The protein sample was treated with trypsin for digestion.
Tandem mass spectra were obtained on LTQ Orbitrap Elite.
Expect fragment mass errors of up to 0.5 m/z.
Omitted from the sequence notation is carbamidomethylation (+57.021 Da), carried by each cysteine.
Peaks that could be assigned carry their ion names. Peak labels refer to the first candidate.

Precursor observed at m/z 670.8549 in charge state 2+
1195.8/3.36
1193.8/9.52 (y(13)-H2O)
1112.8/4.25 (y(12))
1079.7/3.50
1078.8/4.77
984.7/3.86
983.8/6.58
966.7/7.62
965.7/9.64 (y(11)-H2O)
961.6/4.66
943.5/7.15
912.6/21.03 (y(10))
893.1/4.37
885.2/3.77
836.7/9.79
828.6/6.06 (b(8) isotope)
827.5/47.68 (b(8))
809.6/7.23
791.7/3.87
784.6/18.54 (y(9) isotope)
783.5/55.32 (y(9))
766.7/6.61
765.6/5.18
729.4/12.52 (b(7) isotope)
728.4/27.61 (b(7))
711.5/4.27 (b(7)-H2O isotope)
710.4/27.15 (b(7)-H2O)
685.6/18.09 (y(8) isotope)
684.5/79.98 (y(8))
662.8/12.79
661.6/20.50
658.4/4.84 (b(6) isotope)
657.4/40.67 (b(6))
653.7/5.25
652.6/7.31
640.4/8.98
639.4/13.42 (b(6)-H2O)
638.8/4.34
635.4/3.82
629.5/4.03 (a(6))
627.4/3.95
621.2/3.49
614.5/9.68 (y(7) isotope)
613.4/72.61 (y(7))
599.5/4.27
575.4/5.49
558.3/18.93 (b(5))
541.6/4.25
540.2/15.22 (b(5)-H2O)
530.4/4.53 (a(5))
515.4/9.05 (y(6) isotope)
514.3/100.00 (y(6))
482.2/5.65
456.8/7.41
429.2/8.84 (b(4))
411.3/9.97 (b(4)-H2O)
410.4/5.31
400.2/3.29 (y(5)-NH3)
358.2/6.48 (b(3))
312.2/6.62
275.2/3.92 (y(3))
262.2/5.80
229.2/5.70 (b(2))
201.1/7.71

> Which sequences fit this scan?
EVEAEVAVPAAGAK
Confidence: 99%
Alternative assignments: nothing close

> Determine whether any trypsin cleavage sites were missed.
No missed sites.